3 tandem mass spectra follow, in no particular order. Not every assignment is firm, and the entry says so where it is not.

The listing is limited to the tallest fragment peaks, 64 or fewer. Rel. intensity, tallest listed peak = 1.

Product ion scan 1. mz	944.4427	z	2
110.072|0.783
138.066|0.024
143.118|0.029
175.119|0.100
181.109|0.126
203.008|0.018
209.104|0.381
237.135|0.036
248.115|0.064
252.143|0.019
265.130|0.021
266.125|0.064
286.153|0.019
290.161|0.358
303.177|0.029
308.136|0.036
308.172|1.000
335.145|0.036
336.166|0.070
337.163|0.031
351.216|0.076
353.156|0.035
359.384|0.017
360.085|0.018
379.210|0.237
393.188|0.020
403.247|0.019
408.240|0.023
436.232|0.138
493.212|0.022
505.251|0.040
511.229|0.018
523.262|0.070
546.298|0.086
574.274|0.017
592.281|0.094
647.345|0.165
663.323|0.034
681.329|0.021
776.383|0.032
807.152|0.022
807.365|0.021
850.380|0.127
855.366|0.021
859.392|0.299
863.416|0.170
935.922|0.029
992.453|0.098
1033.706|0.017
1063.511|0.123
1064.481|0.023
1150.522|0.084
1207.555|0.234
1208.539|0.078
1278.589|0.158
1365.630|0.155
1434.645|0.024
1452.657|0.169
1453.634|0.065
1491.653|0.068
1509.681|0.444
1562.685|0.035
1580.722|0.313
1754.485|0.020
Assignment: AVHAGSSAGSAESETGSVQR, probability 99%
Mods: none; Share of listed intensity explained: 90%
Peak identities: 110.07 -> imm H, 143.12 -> a2, 175.12 -> y1, 181.11 -> internal HA-CO, 209.10 -> internal HA, 237.14 -> internal VH, 266.13 -> internal HAG, 286.15 -> y2-NH3, 290.16 -> b3-H2O, 303.18 -> y2, 308.17 -> b3, 351.22 -> a4, 353.16 -> internal HAGS, 379.21 -> b4, 436.23 -> b5, 505.25 -> b6-H2O, 523.26 -> b6, 546.30 -> y5, 592.28 -> b7-H2O, 647.35 -> y6, 663.32 -> b8-H2O, 681.33 -> b8, 776.38 -> y7, 807.37 -> b10-H2O, 850.38 -> y18-H2O 2+, 859.39 -> y18 2+, 863.42 -> y8, 935.92 -> precursor-NH3 2+, 992.45 -> y9, 1063.51 -> y10, 1150.52 -> y11, 1207.56 -> y12, 1278.59 -> y13, 1365.63 -> y14, 1434.65 -> y15-H2O, 1452.66 -> y15, 1491.65 -> y16-H2O, 1509.68 -> y16, 1562.69 -> y17-H2O, 1580.72 -> y17

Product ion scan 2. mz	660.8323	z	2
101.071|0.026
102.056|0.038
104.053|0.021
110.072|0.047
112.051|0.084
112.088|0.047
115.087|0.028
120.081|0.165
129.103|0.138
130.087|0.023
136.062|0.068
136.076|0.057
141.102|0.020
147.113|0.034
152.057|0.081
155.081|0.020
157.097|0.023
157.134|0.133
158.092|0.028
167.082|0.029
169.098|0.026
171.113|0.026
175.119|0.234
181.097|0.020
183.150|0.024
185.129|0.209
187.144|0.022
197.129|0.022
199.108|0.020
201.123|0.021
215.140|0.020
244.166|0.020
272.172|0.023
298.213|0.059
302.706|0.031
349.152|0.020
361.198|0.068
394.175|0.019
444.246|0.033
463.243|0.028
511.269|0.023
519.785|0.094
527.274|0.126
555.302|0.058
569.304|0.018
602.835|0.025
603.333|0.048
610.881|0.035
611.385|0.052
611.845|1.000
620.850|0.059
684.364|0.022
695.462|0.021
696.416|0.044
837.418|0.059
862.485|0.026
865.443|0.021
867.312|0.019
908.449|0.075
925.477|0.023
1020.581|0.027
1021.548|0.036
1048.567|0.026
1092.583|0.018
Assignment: IALAGNRPS[Phospho]WR, probability 50%; or LALAGNRPS[Phospho]WR, probability 50%
I/L variants: identical fragment masses.
Peak identities for the first candidate: 112.09 -> imm R-NH3, 157.13 -> a2, 158.09 -> y1-NH3, 175.12 -> y1, 185.13 -> b2, 298.21 -> b3, 361.20 -> y2, 463.24 -> y8-H3PO4 2+, 519.79 -> y9-H3PO4 2+, 527.27 -> y4-H3PO4, 555.30 -> y10-H3PO4 2+, 611.85 -> precursor-H3PO4 2+, 696.42 -> b7, 862.49 -> b9-H3PO4, 925.48 -> y8-H3PO4, 1048.57 -> b10-H3PO4

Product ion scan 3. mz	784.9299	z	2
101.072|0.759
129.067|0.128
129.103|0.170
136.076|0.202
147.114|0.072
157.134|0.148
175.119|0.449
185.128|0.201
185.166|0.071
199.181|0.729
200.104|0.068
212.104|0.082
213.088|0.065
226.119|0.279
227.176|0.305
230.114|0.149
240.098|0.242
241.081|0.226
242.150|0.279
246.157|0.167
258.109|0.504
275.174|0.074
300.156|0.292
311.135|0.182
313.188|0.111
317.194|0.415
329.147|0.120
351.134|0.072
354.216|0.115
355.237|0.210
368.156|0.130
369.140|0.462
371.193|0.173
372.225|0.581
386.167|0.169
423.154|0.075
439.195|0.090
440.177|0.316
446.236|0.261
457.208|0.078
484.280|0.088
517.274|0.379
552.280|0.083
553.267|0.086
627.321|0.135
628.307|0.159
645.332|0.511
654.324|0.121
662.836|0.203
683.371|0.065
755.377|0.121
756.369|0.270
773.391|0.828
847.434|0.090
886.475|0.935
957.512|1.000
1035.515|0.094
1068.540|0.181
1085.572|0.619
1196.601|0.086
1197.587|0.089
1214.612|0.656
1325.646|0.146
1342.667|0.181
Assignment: LLQEQALQQAEAAR, probability 90%
Mods: none; Share of listed intensity explained: 76%
Peak identities: 101.07 -> imm Q, 157.13 -> internal AL-CO, 175.12 -> y1, 185.13 -> internal AL, 199.18 -> a2, 200.10 -> internal QA, 227.18 -> b2, 230.11 -> internal QE-CO, 240.10 -> internal QE-H2O, 242.15 -> internal LQ, 246.16 -> y2, 258.11 -> internal QE, 311.14 -> internal EQA-H2O, 313.19 -> internal QAL, 317.19 -> y3, 329.15 -> internal EQA, 355.24 -> b3, 368.16 -> internal QEQ-H2O, 371.19 -> internal LQE, 386.17 -> internal QEQ, 446.24 -> y4, 457.21 -> internal QEQA, 484.28 -> b4, 517.27 -> y5, 627.32 -> y6-H2O, 628.31 -> y6-NH3, 645.33 -> y6, 662.84 -> y12-H2O 2+, 683.37 -> b6, 755.38 -> y7-H2O, 756.37 -> y7-NH3, 773.39 -> y7, 886.48 -> y8, 957.51 -> y9, 1068.54 -> y10-NH3, 1085.57 -> y10, 1196.60 -> y11-H2O, 1197.59 -> y11-NH3, 1214.61 -> y11, 1325.65 -> y12-NH3, 1342.67 -> y12

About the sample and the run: Sample: Neurospora crassa. Proteolysis: trypsin. Analysis was carried out on Q Exactive.